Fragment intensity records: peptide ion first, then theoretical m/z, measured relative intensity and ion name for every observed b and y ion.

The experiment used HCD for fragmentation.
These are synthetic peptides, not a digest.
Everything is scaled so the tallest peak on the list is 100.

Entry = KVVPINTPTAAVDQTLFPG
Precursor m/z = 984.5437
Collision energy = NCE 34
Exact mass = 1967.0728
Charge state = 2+
m/z  Rel. Int.  annotation
1306.737  7  b13
1191.710  17  b12
1092.641  16  b11
1021.604  7  b10
950.567  2  b9
824.967  1  b16++
768.425  13  b15++
752.466  12  b7
717.901  2  b14++
653.872  3  b13++
651.419  4  b6
546.824  18  b11++
537.376  4  b5
511.306  4  b10++
327.239  36  b3
320.160  29  y3
228.171  2  b2
173.092  100  y2

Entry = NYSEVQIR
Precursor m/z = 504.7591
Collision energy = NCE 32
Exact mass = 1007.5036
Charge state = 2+
m/z  Rel. Int.  annotation
894.468  4  y7
731.405  100  y6
644.373  25  y5
515.330  22  y4
416.262  11  y3
365.146  2  b3
288.203  5  y2
278.114  11  b2
175.119  8  y1

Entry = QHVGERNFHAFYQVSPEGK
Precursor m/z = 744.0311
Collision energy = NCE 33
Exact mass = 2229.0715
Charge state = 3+
m/z  Rel. Int.  annotation
1125.557  10  y10
1105.529  2  b9
1054.520  10  y9
982.984  16  y17++
968.470  4  b8
933.450  14  y16++
907.452  13  y8
900.932  3  b15++
857.416  2  b14++
840.418  5  y14++
821.401  1  b7
807.882  7  b13++
744.389  100  y7
662.321  5  b11++
631.812  2  y11++
616.330  8  y6
588.786  9  b10++
553.268  7  b9++
517.262  23  y5
430.230  42  y4
365.193  5  b3
333.177  4  y3
266.125  10  b2
204.134  33  y2
147.113  9  y1

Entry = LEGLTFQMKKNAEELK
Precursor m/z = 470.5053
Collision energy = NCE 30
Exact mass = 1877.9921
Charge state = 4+
m/z  Rel. Int.  annotation
1090.593  4  y9
959.552  4  y8
831.457  8  y7
818.940  8  y14++
790.429  4  y13++
733.887  100  y12++
703.362  9  y6
683.363  61  y11++
609.829  24  y10++
589.319  9  y5
578.303  11  b15+++
546.296  49  y14+++
545.800  23  y9++
527.289  13  y13+++
514.287  2  b5
489.594  38  y12+++
480.280  9  y8++
455.911  11  y11+++
416.232  6  y7++
413.239  1  b4
406.889  1  y10+++
300.155  12  b3
260.197  2  y2
243.134  47  b2

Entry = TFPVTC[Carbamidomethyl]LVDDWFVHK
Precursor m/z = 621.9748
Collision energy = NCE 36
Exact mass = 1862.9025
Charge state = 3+
m/z  Rel. Int.  annotation
1762.862  2  y14
1518.741  4  y12
1419.673  24  y11
1318.625  12  y10
1158.594  21  y9
1045.510  39  y8
946.442  53  y7
831.415  23  y6
808.401  4  y13++
716.388  36  y5
710.340  6  y11++
530.309  38  y4
416.211  5  y6++
383.240  38  y3
358.698  3  y5++
284.172  100  y2
249.123  37  b2
147.113  17  y1

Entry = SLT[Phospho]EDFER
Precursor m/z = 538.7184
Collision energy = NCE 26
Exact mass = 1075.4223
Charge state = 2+
m/z  Rel. Int.  annotation
695.299  48  y5
566.257  57  y4
451.230  26  y3
382.137  9  b3
304.162  9  y2
201.123  100  b2
175.119  25  y1

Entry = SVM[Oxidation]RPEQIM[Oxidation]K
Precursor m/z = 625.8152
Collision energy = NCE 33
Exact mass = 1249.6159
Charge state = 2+
m/z  Rel. Int.  annotation
1104.518  23  b9
957.482  77  b8
844.398  100  b7
761.386  19  y6
716.340  27  b6
535.291  8  y4
490.244  19  b4
479.245  12  b8++
422.703  49  b7++
407.232  13  y3
294.148  85  y2
187.108  29  b2
147.113  56  y1